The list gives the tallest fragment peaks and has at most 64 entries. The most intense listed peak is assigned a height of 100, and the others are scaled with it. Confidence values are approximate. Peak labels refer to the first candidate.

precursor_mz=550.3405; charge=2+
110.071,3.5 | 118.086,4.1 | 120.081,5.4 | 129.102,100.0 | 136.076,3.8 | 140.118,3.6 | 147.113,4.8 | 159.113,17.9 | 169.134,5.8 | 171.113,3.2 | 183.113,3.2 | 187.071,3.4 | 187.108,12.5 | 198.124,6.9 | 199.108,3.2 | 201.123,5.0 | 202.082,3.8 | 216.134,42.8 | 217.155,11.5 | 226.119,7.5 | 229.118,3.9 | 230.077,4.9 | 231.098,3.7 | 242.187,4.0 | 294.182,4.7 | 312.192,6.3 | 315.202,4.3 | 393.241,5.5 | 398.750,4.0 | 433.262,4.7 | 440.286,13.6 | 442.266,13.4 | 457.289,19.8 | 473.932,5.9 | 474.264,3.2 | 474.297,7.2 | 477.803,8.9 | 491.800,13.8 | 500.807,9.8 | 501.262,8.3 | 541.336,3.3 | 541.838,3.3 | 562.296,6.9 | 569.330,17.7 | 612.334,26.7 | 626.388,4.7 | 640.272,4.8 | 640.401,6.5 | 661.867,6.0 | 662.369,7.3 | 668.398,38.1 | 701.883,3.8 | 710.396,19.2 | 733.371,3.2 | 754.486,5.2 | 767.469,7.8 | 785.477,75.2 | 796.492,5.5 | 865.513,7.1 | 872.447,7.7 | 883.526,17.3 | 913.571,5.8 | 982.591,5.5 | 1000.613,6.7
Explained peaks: 118.09 = y(1) +V; 217.16 = y(2) +V; 474.30 = y(4) +KE; 785.48 = y(7) +PTL; 393.24 = y(7)(2+); 913.57 = y(8) +K; 457.29 = y(8)(2+); 1000.61 = y(9) +S; 500.81 = y(9)(2+); 187.11 = b(2) +VS; 315.20 = b(3) +K; 626.39 = b(6) +PTL; 754.49 = b(7) +K; 883.53 = b(8) +E; 442.27 = b(8)(2+); 982.59 = b(9) +V; 491.80 = b(9)(2+); 767.47 = y(7)-18; 865.51 = b(8)-18; 433.26 = b(8)-18(2+); 159.11 = a(2); 541.34 = parent-18(2+); 294.18 = internal PTL-18; 312.19 = internal PTL; 440.29 = internal KPTL; 569.33 = internal PTLKE; 668.40 = internal PTLKEV; 541.84 = parent-18(2+)+i
Leading candidate: VSKPTLKEVV [near certain, 99%]
Modified residues: none | Formula: C50H90N12O15 | Theoretical neutral mass: 1098.6649 Da | Mass error: +1.4 ppm | Matched intensity: 50% | Bond coverage: 7 of 9 | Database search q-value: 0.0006 | Protein match: Acetyl-CoA acetyltransferase, mitochondrial (ACAT1, P24752) | Protein positions: 34-43 | Observed mass: 1098.666 Da

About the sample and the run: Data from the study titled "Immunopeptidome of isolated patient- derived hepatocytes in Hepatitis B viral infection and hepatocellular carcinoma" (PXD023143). The sample comes from Homo sapiens. Conditions of this sample: extract: HLA-I bound peptides (immunoprecipitation). These peptides were analyzed without prior protease digestion. The fragmentation method was HCD, and the measurements were made on Orbitrap Fusion Lumos.